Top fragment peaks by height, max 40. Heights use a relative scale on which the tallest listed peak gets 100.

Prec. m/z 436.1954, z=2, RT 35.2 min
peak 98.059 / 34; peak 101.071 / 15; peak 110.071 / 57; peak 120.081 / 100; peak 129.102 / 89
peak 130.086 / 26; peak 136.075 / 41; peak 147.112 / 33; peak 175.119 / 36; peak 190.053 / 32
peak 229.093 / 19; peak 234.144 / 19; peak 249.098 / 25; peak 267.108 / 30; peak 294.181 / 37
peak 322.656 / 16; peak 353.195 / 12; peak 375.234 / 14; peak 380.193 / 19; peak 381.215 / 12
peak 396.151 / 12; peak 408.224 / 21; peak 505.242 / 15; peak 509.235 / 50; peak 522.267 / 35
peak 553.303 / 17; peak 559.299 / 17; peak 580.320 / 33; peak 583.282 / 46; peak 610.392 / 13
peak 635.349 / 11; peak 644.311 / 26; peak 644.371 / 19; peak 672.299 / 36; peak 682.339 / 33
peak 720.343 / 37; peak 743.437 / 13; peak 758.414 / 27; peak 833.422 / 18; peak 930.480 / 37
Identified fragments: 147.11: y1; 234.14: y2; 381.22: y3; 553.30: y5; 682.34: y6; 190.05: b1; 129.10: y1-H2O; 130.09: y1-NH3; 120.08: immonium F
Plausible peptides:
1. [Acetyl]-M[Oxidation]ETAFSK | confident
Molecular formula: C37H58N8O14S | Mass error: -3.5 ppm | Matched intensity: 31% | Bond coverage: 5 of 6 | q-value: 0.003 | Precursor neutral mass: 870.376 Da

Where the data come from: Taxon: Schistosoma mansoni. Proteolytic enzyme: trypsin. Analysis was carried out on Q Exactive HF.